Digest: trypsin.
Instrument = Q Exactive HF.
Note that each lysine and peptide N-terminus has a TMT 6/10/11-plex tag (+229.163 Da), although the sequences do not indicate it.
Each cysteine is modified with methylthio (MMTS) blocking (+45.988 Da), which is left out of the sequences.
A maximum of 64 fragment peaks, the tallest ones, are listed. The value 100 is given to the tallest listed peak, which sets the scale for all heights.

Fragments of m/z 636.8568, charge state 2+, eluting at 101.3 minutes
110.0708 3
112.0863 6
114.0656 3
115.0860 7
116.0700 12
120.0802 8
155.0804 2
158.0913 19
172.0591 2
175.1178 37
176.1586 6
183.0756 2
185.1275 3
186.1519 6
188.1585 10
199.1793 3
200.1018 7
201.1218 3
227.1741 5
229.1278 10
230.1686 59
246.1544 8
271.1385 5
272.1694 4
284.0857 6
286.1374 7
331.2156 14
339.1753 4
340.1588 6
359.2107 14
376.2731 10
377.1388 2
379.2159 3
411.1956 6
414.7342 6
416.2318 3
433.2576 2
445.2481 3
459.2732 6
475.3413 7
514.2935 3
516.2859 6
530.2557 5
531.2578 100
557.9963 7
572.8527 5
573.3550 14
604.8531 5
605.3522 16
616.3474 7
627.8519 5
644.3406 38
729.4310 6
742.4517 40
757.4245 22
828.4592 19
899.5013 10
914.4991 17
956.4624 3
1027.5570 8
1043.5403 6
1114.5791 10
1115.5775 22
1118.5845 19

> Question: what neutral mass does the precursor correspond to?
Neutral mass: 1271.699 Da; formula: (m/z − 1.00728) × 2.

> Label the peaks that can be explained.
y(1) +R = 175.1178, y(2) +A = 246.1544, y(4) +AQ = 445.2481, y(5) +A = 516.2859, y(7) +LL = 742.4517, y(9) +GD = 914.4991, b(1) +E = 359.2107, b(2) +G = 416.2318, b(3) +D = 531.2578, b(4) +L = 644.3406, b(5) +L = 757.4245, b(6) +A = 828.4592, b(7) +A = 899.5013, b(8) +Q = 1027.5570, y(1)-NH3 = 158.0913, y(2)-NH3 = 229.1278, a(1) = 331.2156, a(4) = 616.3474, a(5) = 729.4310, precursor-H2O^2+ = 627.8519, int LA = 185.1275, int LL-CO = 199.1793, int AQ = 200.1018, int LL = 227.1741, int AAQ = 271.1385, int GDL = 286.1374, imm(R-NH3) = 112.0863, cleaved tag = 230.1686

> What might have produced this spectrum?
EGDLLAAQAR [99%]

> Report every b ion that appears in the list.
b1, b2, b3, b4, b5, b6, b7 and b8.